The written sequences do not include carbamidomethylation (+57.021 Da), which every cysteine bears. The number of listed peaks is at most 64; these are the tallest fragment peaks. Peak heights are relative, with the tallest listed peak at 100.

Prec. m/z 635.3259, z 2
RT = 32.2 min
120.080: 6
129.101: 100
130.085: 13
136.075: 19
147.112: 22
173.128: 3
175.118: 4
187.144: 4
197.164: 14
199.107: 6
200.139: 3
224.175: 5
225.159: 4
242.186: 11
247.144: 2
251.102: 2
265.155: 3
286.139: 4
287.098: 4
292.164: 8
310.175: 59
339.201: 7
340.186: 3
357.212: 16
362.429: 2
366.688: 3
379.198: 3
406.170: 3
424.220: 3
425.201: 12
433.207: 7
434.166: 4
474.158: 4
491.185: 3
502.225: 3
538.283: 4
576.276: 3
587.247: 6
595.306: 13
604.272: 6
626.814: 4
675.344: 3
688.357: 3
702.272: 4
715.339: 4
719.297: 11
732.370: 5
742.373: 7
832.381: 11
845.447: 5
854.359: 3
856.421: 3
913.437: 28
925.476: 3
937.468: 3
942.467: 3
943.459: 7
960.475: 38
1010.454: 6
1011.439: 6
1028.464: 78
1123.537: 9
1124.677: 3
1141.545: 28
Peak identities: y1 = 147.112, y2 = 310.175, y3 = 425.201, y4 = 538.283, y5 = 595.306, y6 = 742.373, y7 = 856.421, y8 = 913.437, y9 = 1028.464, y10 = 1141.545, b2 = 242.186, b3 = 357.212, b6 = 675.344, b7 = 732.370, b7^2 = 366.688, b8 = 845.447, b9 = 960.475, b10 = 1123.537, y1-H2O = 129.101, y1-NH3 = 130.085, y2-H2O = 292.164, y9-H2O = 1010.454, y9-NH3 = 1011.439, b2-H2O = 224.175, b2-NH3 = 225.159, b3-H2O = 339.201, b3-NH3 = 340.186, b7-NH3 = 715.339, b9-H2O = 942.467, prec-NH3^2 = 626.814, internal-LN(deam)G = 286.139, internal-N(deam)GN = 287.098, internal-FGLD = 433.207, internal-N(deam)GNF = 434.166, immonium F = 120.080, immonium Y = 136.075
Call: KLN(deam)GNFGLDYK, probability 99%
Calculated mass: 1268.6401 Da
Mass error: -2.2 ppm
Intensity explained: 82%
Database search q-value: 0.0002
Observed mass: 1268.637 Da

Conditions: The sample was prepared from Flavobacterium johnsoniae UW101. Sample conditions: strain: UW101; extract: SDS-PAGE gel bands, trypsin digest. Proteolytic enzyme: trypsin. Run on Orbitrap Fusion Lumos.